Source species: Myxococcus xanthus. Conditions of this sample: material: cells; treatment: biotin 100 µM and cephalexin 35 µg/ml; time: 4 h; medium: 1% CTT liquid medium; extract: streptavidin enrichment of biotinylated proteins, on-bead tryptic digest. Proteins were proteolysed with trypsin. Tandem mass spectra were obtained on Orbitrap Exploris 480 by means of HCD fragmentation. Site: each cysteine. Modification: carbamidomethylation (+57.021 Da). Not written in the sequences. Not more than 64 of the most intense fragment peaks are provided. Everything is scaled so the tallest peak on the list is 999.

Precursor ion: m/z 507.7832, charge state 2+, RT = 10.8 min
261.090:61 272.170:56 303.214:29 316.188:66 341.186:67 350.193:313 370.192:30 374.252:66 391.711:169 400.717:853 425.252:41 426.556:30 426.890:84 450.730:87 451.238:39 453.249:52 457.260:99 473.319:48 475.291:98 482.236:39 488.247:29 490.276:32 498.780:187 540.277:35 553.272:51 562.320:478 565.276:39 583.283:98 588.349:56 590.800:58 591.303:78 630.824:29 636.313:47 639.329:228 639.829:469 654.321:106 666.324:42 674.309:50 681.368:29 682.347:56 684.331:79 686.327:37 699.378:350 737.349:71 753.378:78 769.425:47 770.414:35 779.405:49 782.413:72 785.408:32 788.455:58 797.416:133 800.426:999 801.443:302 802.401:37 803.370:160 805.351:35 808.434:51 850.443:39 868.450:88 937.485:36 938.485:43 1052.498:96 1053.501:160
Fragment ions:
475.291  y5
562.320  y6 +S
699.378  y7 +H
350.193  y7^2
800.426  y8 +T
400.717  y8^2
457.260  y9^2 +I
316.188  b3 +TIT
453.249  b4 +H
540.277  b5 +S
684.331  b7 +SG
797.416  b8 +L
868.450  b9 +A
681.368  y7-H2O
682.347  y7-NH3
341.186  y7-H2O^2
782.413  y8-H2O
391.711  y8-H2O^2
666.324  b7-H2O
779.405  b8-H2O
850.443  b9-H2O
425.252  a4
769.425  a8
498.780  p-H2O^2
Assignment: TITHSSGLAK [firm]
Formula: C43H75N13O15 | Monoisotopic mass: 1013.5506 Da | Precursor mass error: +1.3 ppm | Matched intensity: 58% | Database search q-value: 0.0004 | From protein: Chaperone protein DnaK (dnaK, A0AAE6KSK2) | Residues: 493-502 | Protein's organism: Myxococcus xanthus | Neutral mass: 1013.552 Da | Cleavage: one end was not made by the enzyme | Order taken from the database: S6-G7